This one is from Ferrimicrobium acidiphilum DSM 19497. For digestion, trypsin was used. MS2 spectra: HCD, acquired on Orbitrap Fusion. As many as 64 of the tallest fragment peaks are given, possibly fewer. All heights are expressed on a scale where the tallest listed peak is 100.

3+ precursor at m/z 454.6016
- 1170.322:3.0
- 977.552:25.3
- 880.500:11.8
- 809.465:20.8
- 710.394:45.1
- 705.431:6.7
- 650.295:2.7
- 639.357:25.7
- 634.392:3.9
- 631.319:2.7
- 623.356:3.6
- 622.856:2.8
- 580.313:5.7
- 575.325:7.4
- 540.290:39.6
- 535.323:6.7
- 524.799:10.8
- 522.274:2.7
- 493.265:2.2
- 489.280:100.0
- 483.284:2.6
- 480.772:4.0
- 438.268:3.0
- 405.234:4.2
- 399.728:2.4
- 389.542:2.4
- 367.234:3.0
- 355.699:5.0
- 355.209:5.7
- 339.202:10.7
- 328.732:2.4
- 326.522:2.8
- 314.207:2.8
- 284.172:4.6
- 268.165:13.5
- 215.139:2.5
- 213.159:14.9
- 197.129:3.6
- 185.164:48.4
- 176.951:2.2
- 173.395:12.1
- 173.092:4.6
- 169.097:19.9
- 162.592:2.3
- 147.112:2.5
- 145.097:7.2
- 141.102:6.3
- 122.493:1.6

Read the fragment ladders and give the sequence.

With m/z 454.6016 and charge 3+, the precursor has a neutral mass of 1360.783 Da.

The y series is read from the C-terminus and starts from water plus a proton (19.018):
y1 147.112: +128.094 = K
y2 284.172: +137.060 = H
y3 355.209: +71.037 = A
y5 540.290: +185.081 = a gap consistent with A + N, or G + Q
y6 639.357: +99.067 = V
y7 710.394: +71.037 = A
y8 809.465: +99.071 = V
y9 880.500: +71.035 = A
y10 977.552: +97.052 = P
Taking the last y ion from MH+ leaves 384.24 = a gap (residues unknown)

b ions: N-terminus first, starting mass one proton (1.007):
b2 213.159: +212.152 = a gap consistent with L/I + V
b3 314.207: +101.048 = T

b 314.207 plus y 977.552 differs from the neutral mass plus two protons by 71.04 = A

So far the sequence reads [212.152]TAPAVAV[185.081]AHK, with masses in place of the unread parts.

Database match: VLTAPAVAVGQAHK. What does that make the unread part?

212.152 = VL (calculated 212.152)
185.081 = GQ (calculated 185.080)
Its calculated mass is 1360.783 Da, and the precursor gives 1360.783.

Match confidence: 0.99
Ion assignments:
147.112: y1
284.172: y2
355.209: y3
540.290: y5
639.357: y6
710.394: y7
355.699: y7 2+
809.465: y8
405.234: y8 2+
880.500: y9
977.552: y10
489.280: y10 2+
524.799: y11 2+
575.325: y12 2+
213.159: b2
314.207: b3
622.856: y13-H2O 2+
623.356: y13-NH3 2+
367.234: b4-H2O
535.323: b6-H2O
634.392: b7-H2O
705.431: b8-H2O
185.164: a2
141.102: int AP-CO
145.097: int TA-CO
169.097: int AP
173.092: int TA
197.129: int LT-H2O
215.139: int LT
268.165: int PAV
339.202: int APAV
438.268: int PAVAV